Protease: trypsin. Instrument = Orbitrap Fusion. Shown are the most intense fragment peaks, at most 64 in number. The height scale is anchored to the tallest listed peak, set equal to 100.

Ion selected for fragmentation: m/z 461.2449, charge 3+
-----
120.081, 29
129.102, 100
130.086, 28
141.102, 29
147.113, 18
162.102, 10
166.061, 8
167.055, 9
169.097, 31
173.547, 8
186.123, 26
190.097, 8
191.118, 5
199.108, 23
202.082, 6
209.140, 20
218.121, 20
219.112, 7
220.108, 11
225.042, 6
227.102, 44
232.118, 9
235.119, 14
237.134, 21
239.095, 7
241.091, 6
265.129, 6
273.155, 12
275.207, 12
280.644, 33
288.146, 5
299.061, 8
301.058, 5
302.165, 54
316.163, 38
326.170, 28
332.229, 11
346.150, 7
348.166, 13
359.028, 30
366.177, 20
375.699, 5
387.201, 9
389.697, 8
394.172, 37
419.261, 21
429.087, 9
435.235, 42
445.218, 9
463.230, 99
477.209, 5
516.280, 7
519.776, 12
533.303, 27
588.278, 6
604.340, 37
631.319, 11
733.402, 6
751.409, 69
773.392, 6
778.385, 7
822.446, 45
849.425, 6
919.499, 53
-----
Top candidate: PEVHPAFANSGKK
Est. probability: 0.99
Formula: C62H96N18O18; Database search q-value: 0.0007; Measured neutral mass: 1380.713 Da; Residues the ladder does not order: P1-E2
Annotation: 129.102 y(1)-H2O, 463.230 b(4), 751.409 y(7), 919.499 y(9), 822.446 y(8), 227.102 b(2), 435.235 a(4), 316.163 b(6)++, 604.340 y(6), 280.644 b(5)++, 169.097 int. PA, 141.102 int. PA-CO, 120.081 imm(F), 130.086 y(1)-NH3, 326.170 b(3), 533.303 y(5), 186.123 int. GK, 199.108 a(2), 237.134 int. VH, 419.261 y(4), 366.177 int. EVH, 209.140 int. VH-CO, 147.113 y(1), 235.119 int. HP, 348.166 int. EVH-H2O, 275.207 y(2), 273.155 int. SGK, 519.776 y(10)-H2O++, 332.229 y(3), 631.319 b(6), 387.201 int. PAFA, 232.118 b(4)++, 445.218 b(4)-H2O, 389.697 b(7)++, 778.385 b(7), 516.280 y(5)-NH3, 219.112 int. AF, 202.082 int. NS, 733.402 y(7)-H2O, 588.278 int. PAFANS, 849.425 b(8), 191.118 int. AF-CO